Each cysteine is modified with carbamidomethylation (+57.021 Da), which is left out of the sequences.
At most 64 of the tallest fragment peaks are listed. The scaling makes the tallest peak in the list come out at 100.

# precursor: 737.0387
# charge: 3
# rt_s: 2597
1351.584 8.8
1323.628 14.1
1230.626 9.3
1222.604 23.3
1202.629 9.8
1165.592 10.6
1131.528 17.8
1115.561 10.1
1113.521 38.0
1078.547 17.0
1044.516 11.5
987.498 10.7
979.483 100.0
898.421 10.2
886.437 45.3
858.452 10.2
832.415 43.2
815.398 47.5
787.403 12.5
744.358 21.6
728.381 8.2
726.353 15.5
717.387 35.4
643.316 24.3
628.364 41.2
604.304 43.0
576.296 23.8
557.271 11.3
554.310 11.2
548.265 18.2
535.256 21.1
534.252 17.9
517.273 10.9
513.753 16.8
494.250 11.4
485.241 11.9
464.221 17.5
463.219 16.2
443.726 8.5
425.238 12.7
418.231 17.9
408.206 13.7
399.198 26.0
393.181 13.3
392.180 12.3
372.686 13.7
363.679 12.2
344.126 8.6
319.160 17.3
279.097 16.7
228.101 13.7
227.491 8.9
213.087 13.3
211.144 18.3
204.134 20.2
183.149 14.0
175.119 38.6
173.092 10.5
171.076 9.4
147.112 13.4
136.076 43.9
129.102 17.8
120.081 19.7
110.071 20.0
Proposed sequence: RGTGGVDTAATGSVFDISNLDR, 90%
Modified residues: none
Calculated monoisotopic mass: 2208.0771 Da
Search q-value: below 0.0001
Neutral mass: 2208.094 Da
Order taken from the database: R1-D7, N19-D21
Peak assignments:
120.081,imm F
173.092,internal TA
175.119,y1
363.679,b8-18(2+)
372.686,b8(2+)
399.198,b9-18(2+)
408.206,b9(2+)
443.726,b10(2+)
463.219,internal FDIS
485.241,b11-18(2+)
494.250,b11(2+)
513.753,b12-18(2+)
517.273,y4
557.271,b13-18(2+)
604.304,y5
643.316,b7
717.387,y6
726.353,b8-18
744.358,b8
787.403,a9
815.398,b9
832.415,y7
886.437,b10
979.483,y8
987.498,b11
1044.516,b12
1078.547,y9
1113.521,b13-18
1131.528,b13
1165.592,y10
1222.604,y11
1230.626,b14
1323.628,y12

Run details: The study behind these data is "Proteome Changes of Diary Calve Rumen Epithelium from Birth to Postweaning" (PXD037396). Source species: Bos taurus. Sample conditions: strain: Holstein; material: rumen epithelium. The digestion used trypsin. MS instrument: Q Exactive HF | fragmentation: HCD.